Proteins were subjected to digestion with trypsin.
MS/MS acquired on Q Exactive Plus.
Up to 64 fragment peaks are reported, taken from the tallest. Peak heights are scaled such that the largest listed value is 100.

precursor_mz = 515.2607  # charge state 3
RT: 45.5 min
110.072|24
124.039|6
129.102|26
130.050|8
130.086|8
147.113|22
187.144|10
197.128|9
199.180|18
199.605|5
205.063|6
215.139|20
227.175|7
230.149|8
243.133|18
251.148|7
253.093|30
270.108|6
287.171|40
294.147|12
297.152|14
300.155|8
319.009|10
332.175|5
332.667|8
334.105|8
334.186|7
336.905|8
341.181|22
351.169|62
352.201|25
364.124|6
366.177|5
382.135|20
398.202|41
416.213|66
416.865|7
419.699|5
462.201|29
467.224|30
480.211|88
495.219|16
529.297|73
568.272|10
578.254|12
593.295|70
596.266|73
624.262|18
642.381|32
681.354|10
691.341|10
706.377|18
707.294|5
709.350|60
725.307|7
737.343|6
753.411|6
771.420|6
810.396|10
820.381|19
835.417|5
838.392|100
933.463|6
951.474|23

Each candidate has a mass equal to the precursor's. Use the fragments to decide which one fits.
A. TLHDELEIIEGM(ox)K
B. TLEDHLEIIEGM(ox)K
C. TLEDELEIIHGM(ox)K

A, namely TLHDELEIIEGM(ox)K. Ion matches (b and y): 16 for A, 14 for B and 4 for C.

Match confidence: confident
Peak annotations:
- y1, 147.113
- y2, 294.147
- y3, 351.169
- y4, 480.211
- y5, 593.295
- y5^2+, 297.152
- y6, 706.377
- y7, 835.417
- b2, 215.139
- b3, 352.201
- b4, 467.224
- b5, 596.266
- b6, 709.350
- b7, 838.392
- b7^2+, 419.699
- b8, 951.474
- y1-H2O, 129.102
- y1-NH3, 130.086
- y2-CH4SO, 230.149
- y3-CH4SO, 287.171
- y4-CH4SO, 416.213
- y4-H2O, 462.201
- y5-CH4SO, 529.297
- y6-CH4SO, 642.381
- y7-CH4SO, 771.420
- b2-H2O, 197.128
- b3-H2O, 334.186
- b5-H2O, 578.254
- b6-H2O, 691.341
- b7-H2O, 820.381
- b8-H2O, 933.463
- a2, 187.144
- a5, 568.272
- a6, 681.354
- a7, 810.396
- internal II-CO, 199.180
- internal GM(ox), 205.063
- internal II, 227.175
- internal EL, 243.133
- internal LH, 251.148
- internal HD, 253.093
- internal IEG, 300.155
- internal EGM(ox), 334.105
- internal HDE-H2O, 364.124
- internal LHD, 366.177
- internal HDE, 382.135
- internal LHDE, 495.219
- imm H, 110.072